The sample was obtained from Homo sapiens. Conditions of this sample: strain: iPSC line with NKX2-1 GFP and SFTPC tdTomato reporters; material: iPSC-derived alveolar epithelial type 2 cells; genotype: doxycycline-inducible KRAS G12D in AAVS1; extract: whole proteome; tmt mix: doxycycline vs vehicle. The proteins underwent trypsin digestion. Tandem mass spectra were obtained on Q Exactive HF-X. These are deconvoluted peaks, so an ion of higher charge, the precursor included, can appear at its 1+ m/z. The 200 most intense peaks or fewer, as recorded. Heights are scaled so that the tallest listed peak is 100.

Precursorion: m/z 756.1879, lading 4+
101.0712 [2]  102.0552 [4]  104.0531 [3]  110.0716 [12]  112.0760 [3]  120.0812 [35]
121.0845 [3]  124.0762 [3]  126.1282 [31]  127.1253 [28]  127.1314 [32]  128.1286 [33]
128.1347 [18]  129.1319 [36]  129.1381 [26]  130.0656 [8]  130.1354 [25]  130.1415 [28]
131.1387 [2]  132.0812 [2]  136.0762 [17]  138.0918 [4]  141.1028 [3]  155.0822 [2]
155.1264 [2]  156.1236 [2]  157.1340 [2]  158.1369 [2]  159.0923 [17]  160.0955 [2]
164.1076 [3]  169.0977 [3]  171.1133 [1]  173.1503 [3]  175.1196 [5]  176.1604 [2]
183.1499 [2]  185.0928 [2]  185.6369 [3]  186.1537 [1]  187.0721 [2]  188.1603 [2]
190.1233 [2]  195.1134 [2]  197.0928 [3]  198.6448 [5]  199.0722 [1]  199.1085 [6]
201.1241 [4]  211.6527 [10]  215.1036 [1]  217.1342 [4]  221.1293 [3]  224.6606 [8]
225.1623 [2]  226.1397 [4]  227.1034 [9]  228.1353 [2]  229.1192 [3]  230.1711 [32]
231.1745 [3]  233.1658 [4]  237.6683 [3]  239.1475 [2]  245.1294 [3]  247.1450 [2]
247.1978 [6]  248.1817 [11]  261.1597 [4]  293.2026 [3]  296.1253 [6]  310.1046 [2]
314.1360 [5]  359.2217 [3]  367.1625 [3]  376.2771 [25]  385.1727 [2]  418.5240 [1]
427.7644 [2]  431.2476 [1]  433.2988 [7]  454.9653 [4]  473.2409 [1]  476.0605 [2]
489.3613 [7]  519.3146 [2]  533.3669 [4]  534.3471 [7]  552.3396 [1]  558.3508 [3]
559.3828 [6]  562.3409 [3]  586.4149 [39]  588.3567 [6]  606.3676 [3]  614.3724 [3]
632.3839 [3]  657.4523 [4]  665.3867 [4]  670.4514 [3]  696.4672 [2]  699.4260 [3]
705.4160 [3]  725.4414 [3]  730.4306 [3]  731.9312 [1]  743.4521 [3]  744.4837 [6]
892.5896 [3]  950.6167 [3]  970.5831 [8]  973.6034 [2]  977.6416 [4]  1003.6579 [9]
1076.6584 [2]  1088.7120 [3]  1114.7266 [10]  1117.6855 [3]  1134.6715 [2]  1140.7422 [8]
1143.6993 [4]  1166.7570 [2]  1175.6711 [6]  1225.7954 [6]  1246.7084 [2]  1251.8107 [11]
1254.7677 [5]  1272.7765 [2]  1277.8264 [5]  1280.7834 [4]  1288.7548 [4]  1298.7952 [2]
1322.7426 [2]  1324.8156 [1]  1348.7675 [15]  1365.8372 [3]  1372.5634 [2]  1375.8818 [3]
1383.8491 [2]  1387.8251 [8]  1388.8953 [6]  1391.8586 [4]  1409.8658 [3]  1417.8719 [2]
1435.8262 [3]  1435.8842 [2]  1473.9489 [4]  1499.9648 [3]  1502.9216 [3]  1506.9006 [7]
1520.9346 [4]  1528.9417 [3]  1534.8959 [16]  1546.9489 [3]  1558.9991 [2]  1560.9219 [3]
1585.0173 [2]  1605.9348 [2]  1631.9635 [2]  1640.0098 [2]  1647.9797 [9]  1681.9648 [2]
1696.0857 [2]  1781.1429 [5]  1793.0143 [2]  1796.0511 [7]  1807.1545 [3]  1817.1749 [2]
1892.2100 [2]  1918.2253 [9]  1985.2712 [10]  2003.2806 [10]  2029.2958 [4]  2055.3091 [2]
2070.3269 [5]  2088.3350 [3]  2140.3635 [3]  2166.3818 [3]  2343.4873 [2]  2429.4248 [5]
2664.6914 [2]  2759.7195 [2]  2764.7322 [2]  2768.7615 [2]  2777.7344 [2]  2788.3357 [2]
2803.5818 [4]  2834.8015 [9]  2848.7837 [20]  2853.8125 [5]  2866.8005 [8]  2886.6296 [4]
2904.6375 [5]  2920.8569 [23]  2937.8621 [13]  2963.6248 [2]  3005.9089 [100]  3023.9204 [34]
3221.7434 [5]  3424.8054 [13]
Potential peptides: {"ESK(tmt)K(tmt)EDLVFIFWAPESAPLK(tmt)": 0.99}
Chemical formula: C135[13C]12H228N27[15N]3O37
Measured neutral mass: 3020.722 Da
Annotated peaks:
376.2771,y1
489.3613,y2
586.4149,y3
657.4523,y4
744.4837,y5
970.5831,y7
1175.6711,b6
1288.7548,b7
1387.8251,b8
1534.8959,b9
1647.9797,b10
199.0722,b2-H2O
102.0552,a1
1506.9006,a9
296.1253,int. PES-H2O
314.1360,int. PES
385.1727,int. APES
120.0812,imm. F
159.0923,imm. W
230.1711,whole tag
126.1282,reporter
127.1253,reporter
127.1314,reporter
128.1286,reporter
128.1347,reporter
129.1319,reporter
129.1381,reporter
130.1354,reporter
130.1415,reporter
131.1387,reporter
121.0845,imm. F iso1
160.0955,imm. W iso1
231.1745,whole tag iso1